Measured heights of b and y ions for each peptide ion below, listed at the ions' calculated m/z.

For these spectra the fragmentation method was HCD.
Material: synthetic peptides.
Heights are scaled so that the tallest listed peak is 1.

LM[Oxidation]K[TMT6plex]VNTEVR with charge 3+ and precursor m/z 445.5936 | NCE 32
175.1190|0.38 (y1)
261.1267|0.16 (b2)
274.1874|0.44 (y2)
309.6960|0.68 (b3++)
359.2302|0.04 (b4++)
403.2299|0.13 (y3)
504.2776|0.40 (y4)
537.8271|1.00 (y7++)
611.3448|0.24 (y8++)
618.3206|0.76 (y5)
717.3890|0.29 (y6)

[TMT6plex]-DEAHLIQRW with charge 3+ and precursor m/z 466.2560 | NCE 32
205.0972|0.02 (y1)
341.6715|0.36 (b4++)
345.1971|0.11 (b1)
361.1983|0.02 (y2)
398.2136|0.08 (b5++)
426.7456|0.04 (y6++)
454.7556|0.02 (b6++)
462.2641|0.01 (y7++)
474.2397|0.43 (b2)
489.2568|0.21 (y3)
545.2769|1.00 (b3)
602.3409|0.60 (y4)
715.4250|0.50 (y5)
795.4199|0.01 (b5)
852.4839|0.02 (y6)

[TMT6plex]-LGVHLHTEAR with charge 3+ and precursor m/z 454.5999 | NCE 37
175.1190|0.30 (y1)
246.1561|0.39 (y2)
307.1562|0.21 (y5++)
318.7052|0.19 (b4++)
343.2543|0.09 (b1)
363.6983|0.03 (y6++)
375.1987|0.07 (y3)
400.2757|0.44 (b2)
432.2278|0.04 (y7++)
476.2463|0.40 (y4)
499.3441|1.00 (b3)
613.3052|0.43 (y5)
636.4031|0.39 (b4)
726.3893|0.11 (y6)
749.4871|0.08 (b5)
863.4482|0.04 (y7)

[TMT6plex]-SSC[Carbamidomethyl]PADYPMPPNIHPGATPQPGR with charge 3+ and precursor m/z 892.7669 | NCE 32
175.1190|0.10 (y1)
232.1404|0.15 (y2)
317.2022|0.03 (b1)
329.1932|0.04 (y3)
404.2343|0.02 (b2)
440.7354|0.07 (y9++)
509.2649|0.08 (y10++)
554.3045|0.07 (y5)
564.2649|0.19 (b3)
655.3522|0.04 (y6)
671.3547|0.07 (y13++)
719.8811|0.99 (y14++)
726.3893|0.02 (y7)
732.3548|0.07 (b5)
783.4108|0.08 (y8)
833.9277|0.08 (y16++)
847.3817|0.67 (b6)
880.4636|1.00 (y9)
898.9185|0.15 (b14++)
915.4594|0.08 (y17++)
947.4449|0.22 (b15++)
1010.4451|0.43 (b7)
1017.5225|0.19 (y10)
1107.4978|0.08 (b8)
1130.6066|0.02 (y11)
1238.5383|0.36 (b9)
1341.7021|0.11 (y13)
1438.7550|0.12 (y14)

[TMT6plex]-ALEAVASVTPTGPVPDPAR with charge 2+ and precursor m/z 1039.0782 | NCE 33
175.1190|0.16 (y1)
301.2073|0.21 (b1)
343.2088|1.00 (y3)
414.2914|0.13 (b2)
543.3340|0.28 (b3)
555.2885|0.03 (y5)
614.3711|0.29 (b4)
713.4395|0.20 (b5)
751.4097|0.01 (y7)
784.4766|0.13 (b6)
808.4312|0.03 (y8)
871.5087|0.10 (b7)
970.5771|0.03 (b8)
1006.5316|0.07 (y10)
1071.6248|0.07 (b9)
1107.5793|0.04 (y11)
1206.6477|0.02 (y12)
1293.6797|0.05 (y13)
1364.7168|0.08 (y14)
1463.7853|0.04 (y15)
1534.8224|0.04 (y16)
1663.8650|0.03 (y17)
1776.9491|0.02 (y18)

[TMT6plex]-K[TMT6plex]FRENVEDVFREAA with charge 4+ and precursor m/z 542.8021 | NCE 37
161.0921|0.06 (y2)
294.2177|0.06 (b1++)
297.5374|0.05 (b3+++)
340.5516|0.05 (b4+++)
367.7519|0.05 (b2++)
378.5659|0.15 (b5+++)
411.5887|0.06 (b6+++)
445.8025|0.02 (b3++)
446.2358|0.07 (y4)
454.6029|0.20 (b7+++)
492.9452|1.00 (b8+++)
510.3238|0.04 (b4++)
525.9680|0.14 (b9+++)
567.3452|0.11 (b5++)
574.9908|0.05 (b10+++)
593.3042|0.34 (y5)
616.8794|0.03 (b6++)
627.0245|0.02 (b11+++)
670.0388|0.02 (b12+++)
681.4007|0.06 (b7++)
692.3726|0.34 (y6)
738.9142|0.41 (b8++)
788.4484|0.12 (b9++)
791.3864|0.02 (y13++)
807.3995|0.26 (y7)
861.9826|0.02 (b10++)
936.4421|0.13 (y8)
1035.5105|0.02 (y9)
1278.5961|0.01 (y11)

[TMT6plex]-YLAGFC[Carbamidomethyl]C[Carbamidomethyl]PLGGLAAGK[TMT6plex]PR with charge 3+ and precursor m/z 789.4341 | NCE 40
175.1190|0.19 (y1)
272.1717|0.18 (y2)
315.2184|0.02 (y3++)
343.7292|0.01 (y4++)
379.2477|0.03 (y5++)
393.2336|0.49 (b1)
414.7663|0.03 (y6++)
471.3083|0.04 (y7++)
499.8191|0.02 (y8++)
506.3176|0.42 (b2)
528.3298|0.07 (y9++)
577.3547|0.40 (b3)
584.8718|0.02 (y10++)
629.4296|0.04 (y3)
633.3982|0.17 (y11++)
634.3762|1.00 (b4)
686.4510|0.10 (y4)
713.4135|0.05 (y12++)
757.4882|0.18 (y5)
781.4446|0.58 (b5)
828.5253|0.23 (y6)
895.4738|0.03 (y15++)
930.9924|0.02 (y16++)
998.6309|0.15 (y8)
1055.6523|0.57 (y9)
1101.5059|0.18 (b7)
1168.7363|0.15 (y10)
1265.7891|0.35 (y11)
1585.8505|0.02 (y13)

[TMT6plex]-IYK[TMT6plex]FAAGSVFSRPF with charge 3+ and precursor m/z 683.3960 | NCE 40
166.0863|0.04 (y1)
263.1390|1.00 (y2)
343.2543|0.66 (b1)
419.2401|0.06 (y3)
432.2914|0.37 (b3++)
505.8256|0.40 (b4++)
541.3442|0.45 (b5++)
576.8627|0.23 (b6++)
605.3734|0.35 (b7++)
648.8895|0.78 (b8++)
653.3406|0.12 (y5)
698.4236|0.31 (b9++)
752.4090|0.06 (y6)
771.9351|0.17 (y12++)
815.4739|0.13 (b11++)
839.4410|0.05 (y7)
853.4668|0.28 (y13++)
863.5755|0.01 (b3)
896.4625|0.20 (y8)
967.4996|0.22 (y9)
1010.6439|0.02 (b4)
1038.5367|0.23 (y10)
1081.6810|0.02 (b5)
1185.6051|0.22 (y11)
1209.7396|0.01 (b7)
1296.7716|0.03 (b8)

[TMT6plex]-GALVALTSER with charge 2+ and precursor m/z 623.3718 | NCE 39
175.1190|1.00 (y1)
287.1917|0.21 (b1)
304.1616|0.07 (y2)
358.2288|0.37 (b2)
391.1936|0.07 (y3)
471.3128|0.41 (b3)
492.2412|0.06 (y4)
570.3813|0.43 (b4)
605.3253|0.05 (y5)
641.4184|0.57 (b5)
676.3624|0.10 (y6)
754.5024|0.17 (b6)
775.4308|0.08 (y7)
855.5501|0.06 (b7)
888.5149|0.06 (y8)
942.5822|0.02 (b8)
959.5520|0.04 (y9)
1071.6248|0.06 (b9)

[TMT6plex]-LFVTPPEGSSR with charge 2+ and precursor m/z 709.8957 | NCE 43
175.1190|0.35 (y1)
262.1510|0.09 (y2)
343.2543|1.00 (b1)
349.1830|0.04 (y3)
365.1799|0.02 (y7++)
406.2045|0.58 (y4)
490.3227|0.79 (b2)
535.2471|0.03 (y5)
589.3911|0.38 (b3)
632.2998|0.09 (y6)
690.4388|0.28 (b4)
729.3526|0.33 (y7)
830.4003|0.10 (y8)
929.4687|0.07 (y9)
1076.5371|0.11 (y10)